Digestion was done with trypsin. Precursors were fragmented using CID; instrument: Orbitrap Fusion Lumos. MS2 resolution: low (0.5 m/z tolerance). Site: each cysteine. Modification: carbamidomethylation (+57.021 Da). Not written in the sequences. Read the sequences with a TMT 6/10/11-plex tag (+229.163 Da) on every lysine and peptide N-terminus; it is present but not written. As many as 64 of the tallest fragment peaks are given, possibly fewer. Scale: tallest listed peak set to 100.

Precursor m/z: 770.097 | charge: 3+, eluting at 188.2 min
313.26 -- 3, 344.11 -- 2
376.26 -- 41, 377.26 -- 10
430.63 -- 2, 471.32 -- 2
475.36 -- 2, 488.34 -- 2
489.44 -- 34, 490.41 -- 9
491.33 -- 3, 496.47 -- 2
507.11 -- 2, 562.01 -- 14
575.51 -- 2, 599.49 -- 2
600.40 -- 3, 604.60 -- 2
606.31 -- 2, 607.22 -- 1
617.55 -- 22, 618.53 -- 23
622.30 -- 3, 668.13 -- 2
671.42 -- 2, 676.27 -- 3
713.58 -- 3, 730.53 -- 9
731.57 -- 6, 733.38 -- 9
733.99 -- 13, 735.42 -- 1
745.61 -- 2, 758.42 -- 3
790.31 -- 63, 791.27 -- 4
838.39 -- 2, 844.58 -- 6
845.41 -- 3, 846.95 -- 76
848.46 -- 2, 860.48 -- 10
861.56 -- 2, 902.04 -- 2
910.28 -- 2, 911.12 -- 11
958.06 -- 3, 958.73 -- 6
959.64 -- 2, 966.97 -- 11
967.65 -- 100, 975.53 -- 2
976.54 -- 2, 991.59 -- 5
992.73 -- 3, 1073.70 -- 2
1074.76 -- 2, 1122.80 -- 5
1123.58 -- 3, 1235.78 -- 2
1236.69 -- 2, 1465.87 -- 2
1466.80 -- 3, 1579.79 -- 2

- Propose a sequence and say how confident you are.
  M(ox)VVDAVMMLDDLLQLK (85%); alternatively MVVDAVMM(ox)LDDLLQLK (10%); alternatively MVVDAVM(ox)MLDDLLQLK (5%)
Positional isomers that this scan does not fully resolve.

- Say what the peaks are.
  376.26 → y1+
489.44 → y2+
490.41 → y2+ isotope
562.01 → b8++
575.51 → b3+
599.49 → y3-H2O+
600.40 → y3-NH3+
617.55 → y3+
618.53 → b9++
713.58 → y4-NH3+
730.53 → y4+
733.38 → b11++
790.31 → b12++
860.48 → b6+
861.56 → b6+ isotope
958.73 → y6+
959.64 → y6+ isotope
966.97 → b15++ or y15++
991.59 → b7+
992.73 → b7+ isotope
1073.70 → y7+
1235.78 → b9+
1465.87 → b11+

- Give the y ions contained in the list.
  y1, y2, y3, y4, y6 and y7.

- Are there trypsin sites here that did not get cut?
  Count: 0.

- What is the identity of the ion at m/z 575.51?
  m/z 575.51 is labelled b3+, which refers to the first 3 residues (MVV), charge 1+.

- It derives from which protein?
  T-complex protein 1 subunit eta (CCT7, Q99832), residues 178 to 193.